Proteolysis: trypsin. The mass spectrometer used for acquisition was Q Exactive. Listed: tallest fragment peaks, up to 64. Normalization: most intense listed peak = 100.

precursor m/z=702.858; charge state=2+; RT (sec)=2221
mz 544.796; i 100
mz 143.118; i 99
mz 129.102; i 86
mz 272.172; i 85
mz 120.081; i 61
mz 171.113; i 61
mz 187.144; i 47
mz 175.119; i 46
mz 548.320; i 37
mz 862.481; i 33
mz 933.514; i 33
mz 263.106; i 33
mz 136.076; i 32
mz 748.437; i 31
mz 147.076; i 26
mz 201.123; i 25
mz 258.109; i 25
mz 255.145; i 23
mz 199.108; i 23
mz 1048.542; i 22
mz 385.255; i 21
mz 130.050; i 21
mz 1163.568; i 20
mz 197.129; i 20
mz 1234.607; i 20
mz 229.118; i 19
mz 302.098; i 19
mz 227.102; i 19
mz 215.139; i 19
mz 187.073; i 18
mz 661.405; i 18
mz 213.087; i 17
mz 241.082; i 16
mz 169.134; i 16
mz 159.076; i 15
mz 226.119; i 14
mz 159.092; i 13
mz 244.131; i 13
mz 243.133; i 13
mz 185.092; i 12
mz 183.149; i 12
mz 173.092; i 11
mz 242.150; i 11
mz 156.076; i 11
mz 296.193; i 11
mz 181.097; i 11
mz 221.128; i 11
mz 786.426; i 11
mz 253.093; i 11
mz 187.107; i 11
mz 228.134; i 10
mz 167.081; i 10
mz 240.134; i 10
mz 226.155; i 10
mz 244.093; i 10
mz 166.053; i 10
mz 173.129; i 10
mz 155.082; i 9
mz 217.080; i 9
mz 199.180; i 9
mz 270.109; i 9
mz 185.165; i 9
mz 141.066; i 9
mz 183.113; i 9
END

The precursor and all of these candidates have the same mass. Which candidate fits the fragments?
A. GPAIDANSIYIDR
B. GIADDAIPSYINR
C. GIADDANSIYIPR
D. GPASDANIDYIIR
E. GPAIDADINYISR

C
Number of matched b and y ions: 3 for A, 8 for B, 13 for C, 3 for D and 3 for E.

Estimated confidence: 0.99
Fragment annotation: 175.119 [y1] | 272.172 [y2] | 385.255 [y3] | 548.320 [y4] | 661.405 [y5] | 748.437 [y6] | 862.481 [y7] | 933.514 [y8] | 1048.542 [y9] | 1163.568 [y10] | 1234.607 [y11] | 171.113 [b2] | 242.150 [b3] | 255.145 [y2-NH3] | 143.118 [a2] | 302.098 [ADD internal] | 136.076 [Imm-Y]